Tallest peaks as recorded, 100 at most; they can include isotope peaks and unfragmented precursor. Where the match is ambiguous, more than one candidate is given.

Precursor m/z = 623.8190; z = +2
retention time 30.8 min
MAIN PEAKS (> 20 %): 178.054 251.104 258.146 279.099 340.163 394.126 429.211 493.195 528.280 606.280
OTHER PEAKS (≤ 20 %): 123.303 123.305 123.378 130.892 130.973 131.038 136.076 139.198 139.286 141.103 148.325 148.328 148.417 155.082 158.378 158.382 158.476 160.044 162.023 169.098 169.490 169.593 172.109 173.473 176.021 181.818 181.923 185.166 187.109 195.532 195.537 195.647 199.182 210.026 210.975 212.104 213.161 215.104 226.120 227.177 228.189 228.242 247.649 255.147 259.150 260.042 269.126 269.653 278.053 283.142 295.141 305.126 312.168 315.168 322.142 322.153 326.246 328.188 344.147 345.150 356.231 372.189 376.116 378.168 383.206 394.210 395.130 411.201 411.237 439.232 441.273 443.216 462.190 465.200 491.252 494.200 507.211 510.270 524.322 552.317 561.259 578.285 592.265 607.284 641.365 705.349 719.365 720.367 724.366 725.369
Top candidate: DYDVIIVGGGPAA
Match probability: 99%
Mods: none
Precursor mass error: -0.5 ppm
Observed mass: 1245.623 Da
Marked peaks: 394.126 is b3, 493.195 is b4, 258.146 is y3, 251.104 is a2, 606.280 is b5, 429.211 is y6, 528.280 is y7, 279.099 is b2, 315.168 is y4, 465.200 is a4, 719.365 is b6, 328.188 is int(DVI), 641.365 is y8, 226.120 is int(GPA), 395.130 is b3 isotope, 169.098 is int(PA), 494.200 is b4 isotope, 283.142 is int(GGPA), 578.285 is a5, 269.126 is int(GGGP), 187.109 is int(DV-CO), 378.168 is int(YDV), 199.182 is int(II-CO), 607.284 is b5 isotope, 213.161 is int(VI), 215.104 is int(DV), 136.076 is Y immonium, 372.189 is y5, 441.273 is int(DVII), 376.116 is b3-H2O, 155.082 is int(GP), 185.166 is int(VI-CO), 227.177 is int(II), 491.252 is int(YDVI), 212.104 is int(GGP), 141.103 is int(PA-CO), 720.367 is b6 isotope, 326.246 is int(VII), 259.150 is y3 isotope

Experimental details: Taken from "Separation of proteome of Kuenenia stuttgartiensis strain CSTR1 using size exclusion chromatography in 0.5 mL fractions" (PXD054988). Sample species: Candidatus Kuenenia stuttgartensis. Cleavage enzyme: trypsin. Acquisition details: instrument Orbitrap Fusion, fragmentation HCD.